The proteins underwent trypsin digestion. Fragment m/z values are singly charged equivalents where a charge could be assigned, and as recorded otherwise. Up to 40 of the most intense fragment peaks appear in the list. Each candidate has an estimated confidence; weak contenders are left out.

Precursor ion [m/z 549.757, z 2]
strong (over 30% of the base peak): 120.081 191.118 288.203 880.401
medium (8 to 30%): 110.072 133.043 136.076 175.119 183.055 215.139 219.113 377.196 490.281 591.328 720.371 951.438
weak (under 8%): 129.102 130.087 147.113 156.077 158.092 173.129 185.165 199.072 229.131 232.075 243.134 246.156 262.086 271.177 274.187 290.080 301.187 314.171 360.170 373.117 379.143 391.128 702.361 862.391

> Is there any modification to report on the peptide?
Yes, as follows: carbamidomethylation on C3.

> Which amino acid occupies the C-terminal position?
Arginine [R].

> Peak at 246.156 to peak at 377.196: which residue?
Difference 131.040, in line with methionine (M) (residue mass 131.040).

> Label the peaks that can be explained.
120.081 = immonium F; 133.043 = immonium C(cam); 158.092 = y1-NH3+; 175.119 = y1+; 191.118 = a2+; 215.139 = int. TL; 219.113 = b2+; 229.131 = y2-NH3+; 232.075 = int. AC(+57.02); 246.156 = y2+; 262.086 = int. C(+57.02)E-CO; 290.080 = int. C(+57.02)E; 360.170 = y3-NH3+; 373.117 = int. C(+57.02)ET-H2O; 377.196 = y3+; 379.143 = b3+; 391.128 = int. C(+57.02)ET; 490.281 = y4+; 591.328 = y5+; 702.361 = y6-H2O+; 720.371 = y6+; 862.391 = y7-H2O+; 880.401 = y7+; 951.438 = y8+

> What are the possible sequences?
#1 FAC(+57.02)ETLMAR: 99%

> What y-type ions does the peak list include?
y1, y2, y3, y4, y5, y6, y7 and y8.

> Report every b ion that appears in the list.
b2 and b3.